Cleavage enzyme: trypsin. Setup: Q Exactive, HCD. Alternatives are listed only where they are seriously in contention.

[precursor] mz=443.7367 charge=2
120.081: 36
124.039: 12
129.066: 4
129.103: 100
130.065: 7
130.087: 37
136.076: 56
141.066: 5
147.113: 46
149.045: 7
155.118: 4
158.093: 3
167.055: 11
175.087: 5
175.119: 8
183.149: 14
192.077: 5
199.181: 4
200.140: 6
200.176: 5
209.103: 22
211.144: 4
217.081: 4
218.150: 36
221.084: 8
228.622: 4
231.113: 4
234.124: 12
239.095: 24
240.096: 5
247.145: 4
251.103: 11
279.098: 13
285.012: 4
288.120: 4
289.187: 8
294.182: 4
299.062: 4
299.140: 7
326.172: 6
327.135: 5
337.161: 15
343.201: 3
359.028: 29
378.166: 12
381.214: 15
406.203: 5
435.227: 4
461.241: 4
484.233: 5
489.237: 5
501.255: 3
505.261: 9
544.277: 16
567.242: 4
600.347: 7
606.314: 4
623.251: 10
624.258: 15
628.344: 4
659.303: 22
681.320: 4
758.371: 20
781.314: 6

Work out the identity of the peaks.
{"147.113": "y1", "218.150": "y2", "381.214": "y3", "544.277": "y4", "659.303": "y5", "758.371": "y6", "343.201": "b3", "129.103": "y1-H2O", "130.087": "y1-NH3", "200.140": "y2-H2O", "211.144": "b2-NH3", "326.172": "b3-NH3", "489.237": "b4-NH3", "200.176": "a2", "435.227": "prec-NH3 2+", "378.166": "internal-VDY", "136.076": "imm(Y)"}

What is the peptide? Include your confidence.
{"KVDYYAK": "very strong, 99%"}

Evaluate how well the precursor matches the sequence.
-0.9 ppm, based on a calculated m/z of 443.7371.